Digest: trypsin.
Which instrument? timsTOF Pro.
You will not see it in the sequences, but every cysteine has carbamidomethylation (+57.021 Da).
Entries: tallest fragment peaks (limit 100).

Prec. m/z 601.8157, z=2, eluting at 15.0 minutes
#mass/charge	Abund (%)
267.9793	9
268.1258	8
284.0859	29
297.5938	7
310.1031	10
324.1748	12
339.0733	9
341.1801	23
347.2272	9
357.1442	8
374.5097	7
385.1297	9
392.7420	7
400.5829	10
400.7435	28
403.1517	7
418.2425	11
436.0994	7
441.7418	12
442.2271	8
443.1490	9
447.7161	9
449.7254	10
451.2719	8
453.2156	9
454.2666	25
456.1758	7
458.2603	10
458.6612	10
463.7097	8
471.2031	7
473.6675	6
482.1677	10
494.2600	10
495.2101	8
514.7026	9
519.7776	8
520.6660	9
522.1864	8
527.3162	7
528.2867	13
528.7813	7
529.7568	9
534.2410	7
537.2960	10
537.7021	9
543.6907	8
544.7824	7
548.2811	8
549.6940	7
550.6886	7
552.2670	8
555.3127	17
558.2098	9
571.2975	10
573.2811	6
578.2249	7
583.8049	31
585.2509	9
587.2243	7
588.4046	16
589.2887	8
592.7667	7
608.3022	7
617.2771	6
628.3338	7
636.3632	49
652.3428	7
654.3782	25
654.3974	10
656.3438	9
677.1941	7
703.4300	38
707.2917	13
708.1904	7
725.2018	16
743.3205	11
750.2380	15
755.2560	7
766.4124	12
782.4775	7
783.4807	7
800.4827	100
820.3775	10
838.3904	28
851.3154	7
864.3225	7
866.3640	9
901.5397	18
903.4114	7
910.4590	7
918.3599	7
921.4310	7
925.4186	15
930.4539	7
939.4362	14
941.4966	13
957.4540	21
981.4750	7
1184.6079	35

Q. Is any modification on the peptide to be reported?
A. None to report.

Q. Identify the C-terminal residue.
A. The residue is lysine (K).

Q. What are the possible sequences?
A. EGDTPDKITVK, probability 0.99

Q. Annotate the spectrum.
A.
* 284.09 = b3-H2O
* 341.18 = internal PDK
* 347.23 = y3
* 385.13 = b4-H2O
* 400.74 = y7++
* 403.15 = b4
* 442.23 = internal TPDK
* 451.27 = y8++
* 454.27 = internal PDKI
* 458.26 = internal DKIT
* 528.29 = y10-H2O++
* 528.78 = y10-NH3++
* 537.30 = y10++
* 555.31 = internal PDKIT
* 588.40 = y5
* 654.38 = internal PDKITV
* 703.43 = y6
* 743.32 = b7
* 782.48 = y7-H2O
* 783.48 = y7-H2O 13C
* 800.48 = y7
* 838.39 = b8-H2O
* 901.54 = y8
* 939.44 = b9-H2O
* 957.45 = b9